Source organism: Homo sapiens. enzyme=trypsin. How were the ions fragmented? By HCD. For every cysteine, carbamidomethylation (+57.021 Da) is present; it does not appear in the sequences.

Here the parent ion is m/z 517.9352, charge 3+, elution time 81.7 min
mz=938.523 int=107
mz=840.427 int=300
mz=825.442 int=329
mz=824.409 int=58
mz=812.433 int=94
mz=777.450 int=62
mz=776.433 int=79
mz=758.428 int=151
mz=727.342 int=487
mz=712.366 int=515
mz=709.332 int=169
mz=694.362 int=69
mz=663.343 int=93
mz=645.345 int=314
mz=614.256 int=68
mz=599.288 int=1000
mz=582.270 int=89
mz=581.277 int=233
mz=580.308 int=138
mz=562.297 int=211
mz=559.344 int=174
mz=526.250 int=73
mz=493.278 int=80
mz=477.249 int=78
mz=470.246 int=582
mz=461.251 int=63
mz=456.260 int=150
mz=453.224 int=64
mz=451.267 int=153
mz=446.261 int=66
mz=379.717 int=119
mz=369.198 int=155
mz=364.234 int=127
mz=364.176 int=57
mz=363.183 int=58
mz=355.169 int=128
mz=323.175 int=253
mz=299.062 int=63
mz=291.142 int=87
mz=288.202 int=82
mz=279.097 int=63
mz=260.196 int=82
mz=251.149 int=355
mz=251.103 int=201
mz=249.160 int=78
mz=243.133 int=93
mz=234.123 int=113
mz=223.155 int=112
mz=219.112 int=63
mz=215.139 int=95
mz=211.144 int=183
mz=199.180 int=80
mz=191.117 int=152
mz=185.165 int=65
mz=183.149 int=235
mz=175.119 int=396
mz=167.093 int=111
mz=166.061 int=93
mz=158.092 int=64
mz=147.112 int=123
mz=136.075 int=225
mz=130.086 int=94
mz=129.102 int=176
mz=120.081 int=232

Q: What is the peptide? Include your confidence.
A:
1. LHLESM[Oxidation]LLETGHR, 0.99

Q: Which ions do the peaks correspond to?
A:
y5: 599.288
y4: 470.246
y6: 712.366
b6: 727.342
y1: 175.119
b2: 251.149
b7: 840.427
y5-H2O: 581.277
b5-H2O: 562.297
b6-H2O: 709.332
y3: 369.198
b5: 580.308
b6-H2O(2+): 355.169
b3: 364.234
a2: 223.155
int. LE-CO: 215.139
a7: 812.433
b6-CH4SO: 663.343
int. LE: 243.133
y5-H2O(2+): 291.142
b4: 493.278
b7-CH4SO: 776.433
y6-H2O: 694.362
y1-NH3: 158.092
y4-NH3: 453.224
b6(2+): 364.176

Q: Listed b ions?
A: b2, b3, b4, b5, b6 and b7.

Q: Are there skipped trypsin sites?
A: No site was missed.

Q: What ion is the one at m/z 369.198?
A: m/z 369.198, ion y3, the last 3 residues (GHR), charge 1+.